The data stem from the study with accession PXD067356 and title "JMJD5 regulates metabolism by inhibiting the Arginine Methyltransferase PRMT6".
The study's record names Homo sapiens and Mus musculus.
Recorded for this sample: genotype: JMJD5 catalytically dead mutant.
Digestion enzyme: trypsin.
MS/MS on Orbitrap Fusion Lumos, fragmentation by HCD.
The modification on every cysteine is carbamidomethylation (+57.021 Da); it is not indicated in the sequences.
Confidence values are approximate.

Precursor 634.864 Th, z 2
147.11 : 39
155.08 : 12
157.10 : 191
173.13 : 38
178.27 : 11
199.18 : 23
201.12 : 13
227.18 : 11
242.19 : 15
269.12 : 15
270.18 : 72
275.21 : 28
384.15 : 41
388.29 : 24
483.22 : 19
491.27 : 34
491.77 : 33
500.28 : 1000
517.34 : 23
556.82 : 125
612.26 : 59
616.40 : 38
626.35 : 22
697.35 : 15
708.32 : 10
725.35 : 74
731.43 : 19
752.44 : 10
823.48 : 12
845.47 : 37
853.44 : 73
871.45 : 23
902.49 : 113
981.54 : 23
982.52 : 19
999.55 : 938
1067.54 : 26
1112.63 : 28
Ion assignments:
147.11	y1 +K
275.21	y2 +K
388.29	y3 +I
517.34	y4 +E
616.40	y5 +V
731.43	y6 +D
845.47	y7 +N
902.49	y8 +G
999.55	y9 +P
500.28	y9^2+
1112.63	y10 +L
556.82	y10^2+
157.10	b1 +[+43.0058]-L
270.18	b2 +L
981.54	y9-H2O
982.52	y9-NH3
491.27	y9-H2O^2+
491.77	y9-NH3^2+
242.19	a2
626.35	prec-NH3^2+
155.08	int(PG)
269.12	int(PGN)
384.15	int(PGND)
483.22	int(PGNDV)
612.26	int(PGNDVE)
Assignment: [+43.0058]-LLPGNDVEIKK - 0.85; alternatively another sequence or form - 0.15
Calculated mass: 1267.7136 Da
Matched intensity: 90%
Backbone bonds with an ion: 10 of 10
Neutral mass: 1267.713 Da